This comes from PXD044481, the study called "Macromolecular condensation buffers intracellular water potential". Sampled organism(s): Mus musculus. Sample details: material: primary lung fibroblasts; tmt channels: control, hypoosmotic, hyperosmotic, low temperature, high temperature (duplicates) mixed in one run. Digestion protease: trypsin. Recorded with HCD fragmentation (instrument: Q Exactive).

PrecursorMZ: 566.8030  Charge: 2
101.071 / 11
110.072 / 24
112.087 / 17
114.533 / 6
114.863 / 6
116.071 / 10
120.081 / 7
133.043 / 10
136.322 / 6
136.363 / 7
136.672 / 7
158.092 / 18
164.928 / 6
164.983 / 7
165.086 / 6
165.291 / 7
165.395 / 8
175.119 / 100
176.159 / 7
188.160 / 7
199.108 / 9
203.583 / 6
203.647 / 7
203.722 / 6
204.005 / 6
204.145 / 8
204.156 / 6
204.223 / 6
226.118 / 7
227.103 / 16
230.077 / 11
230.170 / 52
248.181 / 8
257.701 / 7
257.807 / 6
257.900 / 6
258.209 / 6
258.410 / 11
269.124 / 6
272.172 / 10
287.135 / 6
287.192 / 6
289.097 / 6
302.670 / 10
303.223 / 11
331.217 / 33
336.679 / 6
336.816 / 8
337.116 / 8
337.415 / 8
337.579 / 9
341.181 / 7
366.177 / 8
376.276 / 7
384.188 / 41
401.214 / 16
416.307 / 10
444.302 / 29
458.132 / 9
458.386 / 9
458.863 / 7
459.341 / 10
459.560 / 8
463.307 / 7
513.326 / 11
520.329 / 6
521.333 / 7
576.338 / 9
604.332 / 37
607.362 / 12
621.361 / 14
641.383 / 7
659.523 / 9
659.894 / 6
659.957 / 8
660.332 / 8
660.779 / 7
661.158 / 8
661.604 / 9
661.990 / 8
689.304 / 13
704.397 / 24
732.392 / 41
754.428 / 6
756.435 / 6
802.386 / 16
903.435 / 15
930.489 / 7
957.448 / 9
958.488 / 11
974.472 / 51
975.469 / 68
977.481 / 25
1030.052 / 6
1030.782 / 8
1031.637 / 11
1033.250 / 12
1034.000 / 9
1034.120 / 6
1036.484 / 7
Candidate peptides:
- [TMT6plex]-TIC[Carbamidomethyl]QPER [0.90]
Mods: a TMT 6/10/11-plex tag on the N-terminus and carbamidomethylation on C3
Molecular formula: C44[13C]4H82N13[15N]O15S
Bond coverage: 5 of 6
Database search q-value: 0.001
Protein match: EGF domain-specific O-linked N-acetylglucosamine transferase (Eogt, Q8BYW9)
Protein positions: 133-139
Taxon: Mus musculus
Peak assignments: 101.071 -> immonium Q; 112.087 -> immonium R-NH3; 133.043 -> immonium C(cam); 158.092 -> y1-NH3; 175.119 -> y1; 230.170 -> intact tag; 287.135 -> y2-NH3; 303.223 -> a1; 331.217 -> b1; 384.188 -> y3-NH3; 401.214 -> y3; 416.307 -> a2; 444.302 -> b2; 576.338 -> a3; 604.332 -> b3; 689.304 -> y5; 704.397 -> a4; 732.392 -> b4; 802.386 -> y6; 930.489 -> a6; 958.488 -> b6